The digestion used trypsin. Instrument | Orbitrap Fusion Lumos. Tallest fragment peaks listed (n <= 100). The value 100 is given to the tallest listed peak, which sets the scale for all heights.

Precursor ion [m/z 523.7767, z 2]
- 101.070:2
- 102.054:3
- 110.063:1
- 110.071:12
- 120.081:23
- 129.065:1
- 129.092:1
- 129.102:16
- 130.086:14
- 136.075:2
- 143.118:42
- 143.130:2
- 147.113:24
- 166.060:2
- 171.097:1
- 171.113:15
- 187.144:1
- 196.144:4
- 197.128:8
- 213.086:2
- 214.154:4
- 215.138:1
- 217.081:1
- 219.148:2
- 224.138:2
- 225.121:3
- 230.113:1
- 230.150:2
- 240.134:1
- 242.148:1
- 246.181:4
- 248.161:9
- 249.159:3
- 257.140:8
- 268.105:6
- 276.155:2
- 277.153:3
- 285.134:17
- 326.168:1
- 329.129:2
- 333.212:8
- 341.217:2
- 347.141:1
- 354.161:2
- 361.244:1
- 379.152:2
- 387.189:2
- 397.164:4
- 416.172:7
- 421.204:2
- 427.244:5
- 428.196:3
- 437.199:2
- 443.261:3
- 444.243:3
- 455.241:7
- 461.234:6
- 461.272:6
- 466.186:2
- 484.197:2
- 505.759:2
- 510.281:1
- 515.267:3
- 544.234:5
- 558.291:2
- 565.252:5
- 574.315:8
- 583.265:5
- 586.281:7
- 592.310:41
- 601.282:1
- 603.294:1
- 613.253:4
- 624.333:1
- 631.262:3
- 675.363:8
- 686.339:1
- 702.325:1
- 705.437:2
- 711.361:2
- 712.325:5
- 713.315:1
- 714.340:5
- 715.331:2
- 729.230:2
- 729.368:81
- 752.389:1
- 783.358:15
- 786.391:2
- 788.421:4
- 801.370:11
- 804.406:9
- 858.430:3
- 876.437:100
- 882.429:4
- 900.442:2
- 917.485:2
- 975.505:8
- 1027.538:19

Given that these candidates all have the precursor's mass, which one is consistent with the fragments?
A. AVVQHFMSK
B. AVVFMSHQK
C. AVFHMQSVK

Answer: C, AVFHMQSVK. Count of matched b and y ions: 5 for A, 5 for B and 14 for C.

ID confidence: very strong
What each peak is: 147.113 y1, 246.181 y2, 333.212 y3, 461.272 y4, 592.310 y5, 729.368 y6, 876.437 y7, 975.505 y8, 171.113 b2, 455.241 b4, 586.281 b5, 714.340 b6, 801.370 b7, 900.442 b8, 129.102 y1-18, 130.086 y1-17, 443.261 y4-18, 444.243 y4-17, 711.361 y6-18, 858.430 y7-18, 783.358 b7-18, 882.429 b8-18, 143.118 a2, 427.244 a4, 686.339 a6, 515.267 parent-17^2+, 257.140 int(FH-28), 285.134 int(FH), 397.164 int(HMQ), 416.172 int(FHM), 484.197 int(HMQS), 544.234 int(FHMQ), 101.070 Q immonium, 110.071 H immonium, 120.081 F immonium